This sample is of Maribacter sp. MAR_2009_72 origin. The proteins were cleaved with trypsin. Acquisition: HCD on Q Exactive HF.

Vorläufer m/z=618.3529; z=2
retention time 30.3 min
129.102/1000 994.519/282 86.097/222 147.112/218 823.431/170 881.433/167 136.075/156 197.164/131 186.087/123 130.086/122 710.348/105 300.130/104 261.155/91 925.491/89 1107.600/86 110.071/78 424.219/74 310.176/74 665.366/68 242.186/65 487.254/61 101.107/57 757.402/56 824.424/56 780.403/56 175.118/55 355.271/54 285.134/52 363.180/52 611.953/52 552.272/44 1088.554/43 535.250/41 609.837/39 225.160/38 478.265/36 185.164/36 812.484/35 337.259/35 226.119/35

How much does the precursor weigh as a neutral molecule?
1234.691 Da = 2 × (m/z − 1.00728).

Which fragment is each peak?
147.112  y1 +K
261.155  y2 +N
424.219  y3 +Y
552.272  y4 +Q
665.366  y5 +I
881.433  y7 +TD
994.519  y8 +I
1107.600  y9 +I
242.186  b2 +KI
355.271  b3 +I
812.484  b7
129.102  y1-18
130.086  y1-17
535.250  y4-17
225.160  b2-17
337.259  b3-18
101.107  a1
609.837  parent-17(2+)
86.097  imm. L/I
136.075  imm. Y

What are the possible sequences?
  KIITDIQYNK (0.85)
  KLITDIQYNK (0.15)
I/L variants: identical fragment masses.

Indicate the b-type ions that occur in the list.
b2, b3 and b7.

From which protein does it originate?
Branched-chain-amino-acid aminotransferase (SAMN05192545_2311, A0ABY0UM87, Maribacter dokdonensis), residues 334 to 343; the same sequence is also encoded elsewhere (other genes: 3).

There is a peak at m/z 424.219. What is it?
m/z 424.219 is due to y3, that is, the last 3 residues (YNK), charge 1+.